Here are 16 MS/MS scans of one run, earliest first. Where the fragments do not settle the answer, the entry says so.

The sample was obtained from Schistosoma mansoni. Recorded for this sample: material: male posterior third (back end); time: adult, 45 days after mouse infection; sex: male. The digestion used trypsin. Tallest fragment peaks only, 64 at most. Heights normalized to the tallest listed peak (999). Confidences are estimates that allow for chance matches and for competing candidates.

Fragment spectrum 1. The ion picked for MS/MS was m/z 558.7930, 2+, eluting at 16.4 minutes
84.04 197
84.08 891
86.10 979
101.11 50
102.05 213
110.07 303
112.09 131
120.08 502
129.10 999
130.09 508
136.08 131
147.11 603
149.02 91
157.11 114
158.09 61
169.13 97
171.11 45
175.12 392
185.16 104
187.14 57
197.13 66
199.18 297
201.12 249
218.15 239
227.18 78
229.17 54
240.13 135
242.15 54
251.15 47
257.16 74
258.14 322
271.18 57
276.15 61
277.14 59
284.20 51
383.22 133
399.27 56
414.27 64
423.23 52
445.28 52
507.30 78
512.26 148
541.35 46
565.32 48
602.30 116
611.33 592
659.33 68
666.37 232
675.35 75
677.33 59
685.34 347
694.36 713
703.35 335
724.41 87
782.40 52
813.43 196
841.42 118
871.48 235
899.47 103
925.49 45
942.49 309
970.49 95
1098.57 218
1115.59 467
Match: RHITGEFEK (0.99)
Modifications: none
Explained intensity: 54%
Backbone bonds with an ion: 4 of 8
Protein's organism: Schistosoma mansoni
Peaks accounted for:
- y1-H2O+, 129.10
- imm. L/I, 86.10
- imm. K-NH3, 84.08
- b6+, 694.36
- y1+, 147.11
- y1-NH3+, 130.09
- imm. F, 120.08
- y2-H2O+, 258.14
- imm. H, 110.07
- a6+, 666.37
- imm. E, 102.05
- imm. E-H2O, 84.04
- a7+, 813.43
- imm. R-NH3, 112.09
- b7+, 841.42
- y2+, 276.15
- b2-NH3+, 277.14
- b6-NH3+, 677.33
- y3+, 423.23
- imm. K, 101.11
- b5+, 565.32

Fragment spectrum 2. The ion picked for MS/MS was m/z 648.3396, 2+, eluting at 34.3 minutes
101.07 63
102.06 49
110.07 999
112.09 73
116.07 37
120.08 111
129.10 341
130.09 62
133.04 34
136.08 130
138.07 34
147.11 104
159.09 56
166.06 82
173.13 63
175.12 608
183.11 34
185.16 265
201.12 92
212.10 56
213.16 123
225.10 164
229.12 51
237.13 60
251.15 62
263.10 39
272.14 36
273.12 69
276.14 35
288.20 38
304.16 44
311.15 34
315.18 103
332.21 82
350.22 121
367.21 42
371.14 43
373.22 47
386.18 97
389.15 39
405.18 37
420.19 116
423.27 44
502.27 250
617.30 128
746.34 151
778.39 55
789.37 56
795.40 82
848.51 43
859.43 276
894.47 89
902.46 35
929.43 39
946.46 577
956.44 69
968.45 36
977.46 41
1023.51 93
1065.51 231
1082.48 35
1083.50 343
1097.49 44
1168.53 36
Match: LVHSLEDVNNR (0.99)
Modifications: none
Explained intensity: 60%
Backbone bonds with an ion: 7 of 10
Peaks accounted for:
- imm. H, 110.07
- y1+, 175.12
- y8+, 946.46
- y7+, 859.43
- a2+, 185.16
- y4+, 502.27
- y9-H2O+, 1065.51
- internal HS, 225.10
- y6+, 746.34
- y5+, 617.30
- b2+, 213.16
- b3+, 350.22
- y3-NH3+, 386.18
- internal SL, 201.12
- b3-H2O+, 332.21
- imm. R-NH3, 112.09
- internal SL-CO, 173.13
- internal VH, 237.13
- imm. E, 102.06
- y8-NH3+, 929.43
- y2-NH3+, 272.14
- internal SL-H2O, 183.11

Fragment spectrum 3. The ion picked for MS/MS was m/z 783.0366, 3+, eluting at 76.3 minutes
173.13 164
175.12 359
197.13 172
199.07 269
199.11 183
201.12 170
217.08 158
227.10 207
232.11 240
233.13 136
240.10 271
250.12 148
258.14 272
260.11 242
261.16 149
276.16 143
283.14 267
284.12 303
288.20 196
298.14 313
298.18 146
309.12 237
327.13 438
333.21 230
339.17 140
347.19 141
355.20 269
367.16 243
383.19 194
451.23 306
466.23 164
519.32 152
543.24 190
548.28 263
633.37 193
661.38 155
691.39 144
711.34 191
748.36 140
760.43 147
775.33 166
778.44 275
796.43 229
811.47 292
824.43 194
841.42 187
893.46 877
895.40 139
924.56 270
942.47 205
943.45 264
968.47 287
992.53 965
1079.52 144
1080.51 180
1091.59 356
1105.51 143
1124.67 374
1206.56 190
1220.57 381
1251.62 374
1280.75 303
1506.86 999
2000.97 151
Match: GPQLNYYQLTHHM(+15.99)QC(+57.02)LAEK (0.90)
Modifications: oxidation on M13 and carbamidomethylation on C15
Explained intensity: 10%
Backbone bonds with an ion: 5 of 18
Peaks accounted for:
- y2-H2O+, 258.14
- b3+, 283.14
- y10-CH4SO+, 1206.56
- y16-CH4SO+, 2000.97
- y2+, 276.16
- y9-CH4SO+, 1105.51
- y3+, 347.19
- y6+, 748.36
- y7+, 895.40

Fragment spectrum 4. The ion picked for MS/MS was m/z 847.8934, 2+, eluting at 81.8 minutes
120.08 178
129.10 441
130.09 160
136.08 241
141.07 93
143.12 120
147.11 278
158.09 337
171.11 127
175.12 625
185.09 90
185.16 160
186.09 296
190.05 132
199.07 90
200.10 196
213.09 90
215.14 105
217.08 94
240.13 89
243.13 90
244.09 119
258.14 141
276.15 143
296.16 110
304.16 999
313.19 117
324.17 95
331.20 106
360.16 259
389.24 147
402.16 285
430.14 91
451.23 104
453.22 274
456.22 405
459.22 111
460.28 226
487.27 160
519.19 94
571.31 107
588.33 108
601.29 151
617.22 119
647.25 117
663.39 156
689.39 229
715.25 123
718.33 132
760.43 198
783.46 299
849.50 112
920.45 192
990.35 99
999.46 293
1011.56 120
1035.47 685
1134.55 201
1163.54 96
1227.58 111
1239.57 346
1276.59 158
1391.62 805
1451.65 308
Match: SRPDC(+57.02)FTLGIEDER (0.90)
Modifications: carbamidomethylation on C5
Explained intensity: 35%
Backbone bonds with an ion: 6 of 13
Protein's organism: Schistosoma mansoni
Peaks accounted for:
- y2+, 304.16
- b12+, 1391.62
- y1+, 175.12
- b4+, 456.22
- y10+, 1239.57
- y1-NH3+, 158.09
- y12+, 1451.65
- y3-NH3+, 402.16
- imm. F, 120.08
- b11+, 1276.59
- y6+, 718.33
- b3-NH3+, 324.17

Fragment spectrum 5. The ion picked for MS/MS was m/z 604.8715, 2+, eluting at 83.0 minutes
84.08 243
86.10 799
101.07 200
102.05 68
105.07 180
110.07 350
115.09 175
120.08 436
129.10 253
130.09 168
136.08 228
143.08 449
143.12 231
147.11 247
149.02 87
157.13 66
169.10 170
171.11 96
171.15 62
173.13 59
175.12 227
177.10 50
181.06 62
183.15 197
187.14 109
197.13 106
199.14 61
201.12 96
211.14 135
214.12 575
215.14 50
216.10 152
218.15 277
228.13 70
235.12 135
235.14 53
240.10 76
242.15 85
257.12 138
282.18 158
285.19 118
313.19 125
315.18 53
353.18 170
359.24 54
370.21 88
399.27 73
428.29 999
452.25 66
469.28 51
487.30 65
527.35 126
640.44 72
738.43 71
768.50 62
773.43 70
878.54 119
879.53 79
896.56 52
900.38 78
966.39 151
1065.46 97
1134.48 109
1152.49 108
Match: AAAVQQLVPLAK (0.99)
Modifications: none
Explained intensity: 62%
Backbone bonds with an ion: 9 of 11
Protein's organism: Schistosoma mansoni
Peaks accounted for:
- y4+, 428.29
- imm. L/I, 86.10
- b3+, 214.12
- b2+, 143.08
- y2+, 218.15
- y1-H2O+, 129.10
- y1+, 147.11
- imm. K-NH3, 84.08
- internal AV-CO, 143.12
- imm. Q, 101.07
- internal PL-CO, 183.15
- a2+, 115.09
- y1-NH3+, 130.09
- internal PLA, 282.18
- internal QQ, 257.12
- internal PL, 211.14
- y5+, 527.35
- b4+, 313.19
- a4+, 285.19
- internal VP, 197.13
- internal AV, 171.11
- y2-NH3+, 201.12
- internal QQL, 370.21
- internal QL, 242.15
- y8-NH3+, 879.53
- y6+, 640.44
- internal VQ, 228.13
- y7+, 768.50
- y8+, 896.56
- internal VQQL, 469.28

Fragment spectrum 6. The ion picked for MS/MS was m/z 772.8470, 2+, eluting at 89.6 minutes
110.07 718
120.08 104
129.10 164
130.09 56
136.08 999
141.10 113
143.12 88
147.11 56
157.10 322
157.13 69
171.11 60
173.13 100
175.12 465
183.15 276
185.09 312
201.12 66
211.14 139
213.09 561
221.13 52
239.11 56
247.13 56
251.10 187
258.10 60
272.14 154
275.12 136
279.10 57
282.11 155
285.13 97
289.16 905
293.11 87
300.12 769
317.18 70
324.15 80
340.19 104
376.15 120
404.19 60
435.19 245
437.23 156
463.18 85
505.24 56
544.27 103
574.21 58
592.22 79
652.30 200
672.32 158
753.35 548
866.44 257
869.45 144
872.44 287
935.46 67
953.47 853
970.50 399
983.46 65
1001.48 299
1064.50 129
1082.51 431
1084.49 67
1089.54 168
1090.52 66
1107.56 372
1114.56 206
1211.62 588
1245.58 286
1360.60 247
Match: SPDYESITFTDNR (0.99)
Modifications: none
Explained intensity: 62%
Backbone bonds with an ion: 11 of 12
Protein's organism: Schistosoma mansoni
Peaks accounted for:
- imm. Y, 136.08
- y2+, 289.16
- y8+, 953.47
- b3+, 300.12
- internal PD, 213.09
- y6+, 753.35
- y1+, 175.12
- y9+, 1082.51
- a2+, 157.10
- b2+, 185.09
- y10+, 1245.58
- y7+, 866.44
- y11+, 1360.60
- a4+, 435.19
- y5+, 652.30
- internal DY-CO, 251.10
- b3-H2O+, 282.11
- y2-NH3+, 272.14
- y9-H2O+, 1064.50
- internal PDY, 376.15
- imm. F, 120.08
- internal SI-CO, 173.13
- internal YE, 293.11
- b4+, 463.18
- b5+, 592.22
- y8-H2O+, 935.46
- internal SI, 201.12
- y3+, 404.19
- b5-H2O+, 574.21
- internal DY, 279.10
- y4+, 505.24
Looks chimeric with: GLYPLETVQTMHR, charge 2, m/z 772.90; its peaks: b2+ 171.11, y4+ 544.27, y5+ 672.32, y7+ 872.44, y8+ 1001.48, y9+ 1114.56, y10+ 1211.62

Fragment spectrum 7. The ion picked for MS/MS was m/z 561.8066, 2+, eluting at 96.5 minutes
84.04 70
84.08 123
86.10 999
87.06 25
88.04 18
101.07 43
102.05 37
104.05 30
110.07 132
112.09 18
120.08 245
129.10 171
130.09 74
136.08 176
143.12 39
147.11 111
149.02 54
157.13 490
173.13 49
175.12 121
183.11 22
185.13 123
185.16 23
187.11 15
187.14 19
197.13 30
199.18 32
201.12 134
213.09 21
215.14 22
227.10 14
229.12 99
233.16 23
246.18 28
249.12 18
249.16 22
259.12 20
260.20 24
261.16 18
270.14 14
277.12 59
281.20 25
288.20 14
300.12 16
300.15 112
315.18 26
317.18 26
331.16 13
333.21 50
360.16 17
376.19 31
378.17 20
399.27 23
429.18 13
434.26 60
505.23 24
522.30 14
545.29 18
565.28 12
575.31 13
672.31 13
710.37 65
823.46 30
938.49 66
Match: AIDLFETSVK (0.99)
Modifications: none
Explained intensity: 74%
Backbone bonds with an ion: 7 of 9
Protein's organism: Schistosoma mansoni
Peaks accounted for:
- imm. L/I, 86.10
- a2+, 157.13
- imm. F, 120.08
- y1-H2O+, 129.10
- internal ID-CO, 201.12
- b2+, 185.13
- imm. K-NH3, 84.08
- b3+, 300.15
- y1+, 147.11
- internal ID, 229.12
- y1-NH3+, 130.09
- imm. E-H2O, 84.04
- y8+, 938.49
- y6+, 710.37
- y4+, 434.26
- internal FE, 277.12
- y3+, 333.21
- imm. E, 102.05
- internal DLF, 376.19
- y7+, 823.46
- y2+, 246.18
- internal DLFE, 505.23
- internal LF-CO, 233.16
- internal FET, 378.17
- y5-H2O+, 545.29
- internal LF, 261.16
- internal FE-CO, 249.12
- imm. D, 88.04
- internal FET-H2O, 360.16
- internal SV, 187.11

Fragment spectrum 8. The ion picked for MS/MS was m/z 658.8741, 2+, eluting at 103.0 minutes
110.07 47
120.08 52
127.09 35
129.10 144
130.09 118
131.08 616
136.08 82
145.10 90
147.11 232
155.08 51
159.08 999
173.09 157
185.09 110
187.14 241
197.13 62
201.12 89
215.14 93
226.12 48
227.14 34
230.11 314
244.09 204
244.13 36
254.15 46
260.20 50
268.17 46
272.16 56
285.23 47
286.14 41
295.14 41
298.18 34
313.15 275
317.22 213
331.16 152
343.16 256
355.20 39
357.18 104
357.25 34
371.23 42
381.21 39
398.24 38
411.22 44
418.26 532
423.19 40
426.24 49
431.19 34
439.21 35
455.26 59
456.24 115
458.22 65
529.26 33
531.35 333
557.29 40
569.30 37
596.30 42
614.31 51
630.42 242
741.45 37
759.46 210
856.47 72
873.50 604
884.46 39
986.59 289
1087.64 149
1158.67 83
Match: SAATLNEVITGIK (0.99)
Modifications: none
Explained intensity: 85%
Backbone bonds with an ion: 11 of 12
Protein's organism: Schistosoma mansoni
Peaks accounted for:
- b2+, 159.08
- a2+, 131.08
- y8+, 873.50
- y4+, 418.26
- y5+, 531.35
- b3+, 230.11
- y9+, 986.59
- b4-H2O+, 313.15
- internal NEV, 343.16
- y6+, 630.42
- internal TL-CO, 187.14
- y1+, 147.11
- y3+, 317.22
- y7+, 759.46
- internal NE, 244.09
- internal AT, 173.09
- b4+, 331.16
- y10+, 1087.64
- y1-H2O+, 129.10
- y1-NH3+, 130.09
- internal LNEV, 456.24
- internal LNE, 357.18
- internal TL, 215.14
- internal AT-CO, 145.10
- y11+, 1158.67
- y8-NH3+, 856.47
- internal TLNE, 458.22
- internal TL-H2O, 197.13
- internal ITG, 272.16
- internal AT-H2O, 155.08
- y2+, 260.20
- b5-H2O+, 426.24
- internal AAT-H2O, 226.12
- internal ITG-H2O, 254.15
- y7-H2O++, 371.23
- y7-H2O+, 741.45
- internal AAT, 244.13

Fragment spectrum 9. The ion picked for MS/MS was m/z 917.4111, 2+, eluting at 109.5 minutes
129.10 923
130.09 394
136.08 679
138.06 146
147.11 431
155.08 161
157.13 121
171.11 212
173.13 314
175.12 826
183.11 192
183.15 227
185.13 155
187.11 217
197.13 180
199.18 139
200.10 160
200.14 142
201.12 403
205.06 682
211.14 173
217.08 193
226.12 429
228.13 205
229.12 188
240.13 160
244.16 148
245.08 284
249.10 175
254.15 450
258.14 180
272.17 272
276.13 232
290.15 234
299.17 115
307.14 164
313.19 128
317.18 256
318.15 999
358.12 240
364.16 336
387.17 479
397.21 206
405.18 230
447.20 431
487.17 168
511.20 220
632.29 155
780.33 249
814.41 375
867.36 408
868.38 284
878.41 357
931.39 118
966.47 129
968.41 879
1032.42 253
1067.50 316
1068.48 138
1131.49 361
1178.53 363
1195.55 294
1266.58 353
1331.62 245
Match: M(+15.99)GLSVAQVTSGFEM(+15.99)GC(+57.02)K (0.99)
Modifications: oxidation on M1, oxidation on M14 and carbamidomethylation on C16
Explained intensity: 48%
Backbone bonds with an ion: 9 of 16
Protein's organism: Schistosoma mansoni
Peaks accounted for:
- b3+, 318.15
- y1-H2O+, 129.10
- y9-CH4SO+, 968.41
- b2+, 205.06
- b4-H2O+, 387.17
- b3-CH4SO+, 254.15
- y1+, 147.11
- y4-CH4SO+, 447.20
- y8-CH4SO+, 867.36
- y1-NH3+, 130.09
- y10+, 1131.49
- y12-CH4SO+, 1266.58
- y3+, 364.16
- y11-CH4SO+, 1195.55
- y9+, 1032.42
- y7-CH4SO+, 780.33
- a3+, 290.15
- b4+, 405.18
- y4+, 511.20
- internal GLS, 258.14
- y2+, 307.14
- internal GLS-H2O, 240.13
- internal VAQ, 299.17

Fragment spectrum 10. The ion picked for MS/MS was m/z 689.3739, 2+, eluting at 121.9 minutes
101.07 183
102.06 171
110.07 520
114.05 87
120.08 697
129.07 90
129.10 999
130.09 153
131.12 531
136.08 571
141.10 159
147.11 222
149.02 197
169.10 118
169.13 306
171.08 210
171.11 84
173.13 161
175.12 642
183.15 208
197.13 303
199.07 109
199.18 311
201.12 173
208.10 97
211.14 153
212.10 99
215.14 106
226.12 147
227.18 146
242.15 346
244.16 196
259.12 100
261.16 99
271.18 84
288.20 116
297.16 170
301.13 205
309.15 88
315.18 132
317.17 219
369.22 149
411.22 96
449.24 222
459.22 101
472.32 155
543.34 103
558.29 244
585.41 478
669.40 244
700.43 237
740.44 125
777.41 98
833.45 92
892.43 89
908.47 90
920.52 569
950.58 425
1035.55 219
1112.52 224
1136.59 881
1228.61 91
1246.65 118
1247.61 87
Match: LQTDGYDIALLR (0.99)
Modifications: none
Explained intensity: 31%
Backbone bonds with an ion: 8 of 11
Peaks accounted for:
- y10+, 1136.59
- y1+, 175.12
- imm. Y, 136.08
- y8+, 920.52
- y5+, 585.41
- b2+, 242.15
- y6+, 700.43
- y9+, 1035.55
- imm. Q, 101.07
- y4+, 472.32
- y11-H2O+, 1246.65
- y2+, 288.20
- y2-NH3+, 271.18

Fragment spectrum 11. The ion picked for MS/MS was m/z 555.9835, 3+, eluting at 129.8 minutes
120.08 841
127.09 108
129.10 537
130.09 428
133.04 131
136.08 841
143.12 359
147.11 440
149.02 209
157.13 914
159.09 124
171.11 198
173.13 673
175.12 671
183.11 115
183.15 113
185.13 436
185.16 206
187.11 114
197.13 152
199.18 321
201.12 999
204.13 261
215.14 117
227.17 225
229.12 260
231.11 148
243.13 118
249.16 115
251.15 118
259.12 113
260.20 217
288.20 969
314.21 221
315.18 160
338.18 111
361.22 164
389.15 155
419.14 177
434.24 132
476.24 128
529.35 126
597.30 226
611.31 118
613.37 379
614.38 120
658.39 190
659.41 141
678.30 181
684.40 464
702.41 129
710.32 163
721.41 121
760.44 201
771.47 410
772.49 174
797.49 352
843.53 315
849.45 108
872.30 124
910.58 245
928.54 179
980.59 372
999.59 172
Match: LAMEQLHALTGQLIK (0.99)
Modifications: none
Explained intensity: 22%
Backbone bonds with an ion: 7 of 14
Protein's organism: Schistosoma mansoni
Peaks accounted for:
- a2+, 157.13
- y1-H2O+, 129.10
- y1+, 147.11
- b2+, 185.13
- y1-NH3+, 130.09
- y9+, 980.59
- y8+, 843.53
- y2+, 260.20
- y7+, 772.49
- y6+, 659.41

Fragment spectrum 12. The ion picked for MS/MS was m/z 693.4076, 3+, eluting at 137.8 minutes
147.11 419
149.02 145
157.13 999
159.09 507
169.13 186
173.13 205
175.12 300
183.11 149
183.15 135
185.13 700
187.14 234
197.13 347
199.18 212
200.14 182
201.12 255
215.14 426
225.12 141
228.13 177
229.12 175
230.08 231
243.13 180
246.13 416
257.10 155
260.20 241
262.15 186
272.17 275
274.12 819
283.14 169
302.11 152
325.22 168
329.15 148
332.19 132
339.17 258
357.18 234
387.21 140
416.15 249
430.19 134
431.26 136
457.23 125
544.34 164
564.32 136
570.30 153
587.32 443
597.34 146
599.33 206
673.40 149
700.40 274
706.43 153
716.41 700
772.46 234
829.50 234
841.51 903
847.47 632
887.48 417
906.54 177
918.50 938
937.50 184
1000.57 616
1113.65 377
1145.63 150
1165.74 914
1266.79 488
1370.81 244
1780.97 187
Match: ALIWDNVTPVKPANVSIIK (0.90)
Modifications: none
Explained intensity: 32%
Backbone bonds with an ion: 7 of 18
Protein's organism: Schistosoma mansoni
Peaks accounted for:
- a2+, 157.13
- y11+, 1165.74
- y8+, 841.51
- b2+, 185.13
- imm. W, 159.09
- y12+, 1266.79
- y1+, 147.11
- internal WDN, 416.15
- y2+, 260.20
- y3++, 187.14
- internal PAN, 283.14
- internal PVK, 325.22
- internal DNV, 329.15
- internal DNVT, 430.19
Looks chimeric with: IC(+57.02)ILDVELQGVK, charge 2, m/z 693.89; its peaks: b2+ 274.12, b3+ 387.21, y4+ 431.26, y5+ 544.34, y7+ 772.46, y8+ 887.48, y9+ 1000.57, y10+ 1113.65

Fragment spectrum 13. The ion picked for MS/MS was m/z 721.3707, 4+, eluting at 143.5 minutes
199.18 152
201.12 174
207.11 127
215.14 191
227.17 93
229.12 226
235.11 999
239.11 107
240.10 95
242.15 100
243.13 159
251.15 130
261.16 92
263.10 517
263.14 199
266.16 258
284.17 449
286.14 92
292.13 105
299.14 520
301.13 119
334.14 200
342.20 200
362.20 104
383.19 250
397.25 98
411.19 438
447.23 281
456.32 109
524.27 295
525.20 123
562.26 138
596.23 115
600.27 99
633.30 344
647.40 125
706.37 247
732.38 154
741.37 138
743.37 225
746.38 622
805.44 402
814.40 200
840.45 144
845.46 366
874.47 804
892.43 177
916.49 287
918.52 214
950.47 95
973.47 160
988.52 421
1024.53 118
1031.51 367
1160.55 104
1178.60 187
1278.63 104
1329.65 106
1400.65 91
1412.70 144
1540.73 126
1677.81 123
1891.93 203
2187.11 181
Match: YYQQIQTVSRPYAFLDFDHIIHK (0.60)
Peaks accounted for:
- a2+, 299.14
- y2+, 284.17
- y2-H2O+, 266.16
- y18+, 2187.11
- y5+, 647.40
- y3+, 397.25
Looks chimeric with: DFFDAVIADYHK, charge 2, m/z 720.85; its peaks: b2+ 263.10, y3+ 447.23, b4+ 525.20, y4+ 562.26, b5+ 596.23, y5+ 633.30, y6+ 746.38, y8+ 916.49, y9+ 1031.51

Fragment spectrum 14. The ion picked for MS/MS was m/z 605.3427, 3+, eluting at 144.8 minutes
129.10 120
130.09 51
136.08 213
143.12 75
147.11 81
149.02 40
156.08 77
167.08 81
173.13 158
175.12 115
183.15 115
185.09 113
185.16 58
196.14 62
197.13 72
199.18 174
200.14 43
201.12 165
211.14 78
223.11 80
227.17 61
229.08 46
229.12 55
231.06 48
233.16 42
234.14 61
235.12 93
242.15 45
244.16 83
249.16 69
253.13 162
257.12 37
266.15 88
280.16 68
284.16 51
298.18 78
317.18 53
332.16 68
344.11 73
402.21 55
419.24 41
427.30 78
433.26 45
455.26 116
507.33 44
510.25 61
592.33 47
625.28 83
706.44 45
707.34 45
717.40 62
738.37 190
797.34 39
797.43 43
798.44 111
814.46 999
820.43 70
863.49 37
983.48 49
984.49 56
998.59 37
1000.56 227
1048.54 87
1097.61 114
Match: QILLGIQDLLDHPNPK (0.90)
Modifications: none
Explained intensity: 15%
Backbone bonds with an ion: 8 of 15
Peaks accounted for:
- y1-H2O+, 129.10
- y4+, 455.26
- y9+, 1048.54
- y2+, 244.16
- y1+, 147.11
- y7+, 820.43
- y7-NH3++, 402.21
- y1-NH3+, 130.09
- y5+, 592.33
- b2+, 242.15
- y6+, 707.34
- b5-H2O+, 507.33
- b8-H2O+, 863.49
Looks chimeric with: IPSVPIANPFR, charge 2, m/z 605.85; its peaks: y1+ 175.12, b2+ 211.14, b3+ 298.18, y3+ 419.24, y6+ 717.40, y7+ 814.46, y9+ 1000.56, y10+ 1097.61

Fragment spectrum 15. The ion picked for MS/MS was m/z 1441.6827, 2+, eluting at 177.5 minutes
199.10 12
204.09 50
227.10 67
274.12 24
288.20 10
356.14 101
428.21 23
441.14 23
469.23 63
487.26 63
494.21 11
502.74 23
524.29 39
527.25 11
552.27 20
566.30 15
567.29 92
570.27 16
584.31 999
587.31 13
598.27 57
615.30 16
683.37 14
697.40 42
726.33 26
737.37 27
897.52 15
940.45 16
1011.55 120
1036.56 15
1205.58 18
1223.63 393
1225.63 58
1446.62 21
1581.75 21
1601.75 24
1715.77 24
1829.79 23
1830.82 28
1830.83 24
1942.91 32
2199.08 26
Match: LTPEELEQLNDDFDPDNSLLPPSQR (0.90)
Modifications: none
Explained intensity: 81%
Backbone bonds with an ion: 11 of 24
Protein's organism: Schistosoma mansoni
Peaks accounted for:
- y5+, 584.31
- y11+, 1223.63
- y9+, 1011.55
- internal PEE, 356.14
- y5-NH3+, 567.29
- internal PE, 227.10
- internal PEEL, 469.23
- y4+, 487.26
- internal PEELE, 598.27
- y6+, 697.40
- y17+, 1942.91
- internal PEELEQ, 726.33
- y15+, 1715.77
- y16+, 1829.79
- b5-H2O+, 552.27
- b5+, 570.27
- b8+, 940.45
- y8+, 897.52
- y5-H2O+, 566.30
- b6+, 683.37
- internal PDNSL, 527.25

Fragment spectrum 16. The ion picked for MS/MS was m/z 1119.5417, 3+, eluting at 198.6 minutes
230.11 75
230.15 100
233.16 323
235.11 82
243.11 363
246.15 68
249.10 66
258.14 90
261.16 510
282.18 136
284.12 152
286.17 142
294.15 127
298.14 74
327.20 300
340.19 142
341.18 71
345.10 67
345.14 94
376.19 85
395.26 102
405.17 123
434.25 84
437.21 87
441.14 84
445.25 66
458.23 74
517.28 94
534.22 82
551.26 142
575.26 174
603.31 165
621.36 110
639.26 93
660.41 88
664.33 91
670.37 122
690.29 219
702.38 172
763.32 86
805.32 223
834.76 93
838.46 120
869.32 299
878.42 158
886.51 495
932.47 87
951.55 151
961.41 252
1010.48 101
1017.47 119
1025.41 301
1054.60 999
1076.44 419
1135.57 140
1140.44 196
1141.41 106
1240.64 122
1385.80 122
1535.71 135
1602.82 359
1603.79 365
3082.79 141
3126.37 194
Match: LLVQTDPALYSFINQGELTIDGVDDSEEM(+15.99)K (0.90)
Modifications: oxidation on M29
Explained intensity: 25%
Backbone bonds with an ion: 8 of 29
Peaks accounted for:
- y10-CH4SO+, 1076.44
- y9+, 1025.41
- y7+, 869.32
- y9-CH4SO+, 961.41
- y7-CH4SO+, 805.32
- y10+, 1140.44
- y5-CH4SO+, 575.26
- b9+, 951.55
- y2+, 294.15
- y3-H2O+, 405.17
- b6+, 670.37
- b8+, 838.46
- y2-CH4SO+, 230.15
- y5+, 639.26
- y4-H2O+, 534.22